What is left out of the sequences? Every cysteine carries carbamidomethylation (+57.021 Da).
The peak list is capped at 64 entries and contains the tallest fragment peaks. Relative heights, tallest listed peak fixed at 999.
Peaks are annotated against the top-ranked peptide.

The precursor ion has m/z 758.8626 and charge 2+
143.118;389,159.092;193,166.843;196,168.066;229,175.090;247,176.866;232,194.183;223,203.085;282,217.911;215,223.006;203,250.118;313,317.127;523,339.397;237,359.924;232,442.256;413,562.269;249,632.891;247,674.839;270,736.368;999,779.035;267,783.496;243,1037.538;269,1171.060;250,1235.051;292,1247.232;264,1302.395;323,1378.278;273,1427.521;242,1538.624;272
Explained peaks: [(736.368, "y6"), (1037.538, "y9 +STI"), (203.085, "b2 +MA"), (317.127, "b3 +N"), (175.090, "a2")]
Sequence: MANYSTIPVMDFK, 0.90
Monoisotopic mass: 1515.7102 Da
Precursor mass error: +0.3 ppm
Matched intensity: 27%
Bonds covered: 4 of 12
Organism: Sparus aurata

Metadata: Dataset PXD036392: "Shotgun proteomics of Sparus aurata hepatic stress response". The specimen is from Sparus aurata. Sample details: material: liver; trial: net handling; time: 45 days. The sample was digested using trypsin. Run on Q Exactive.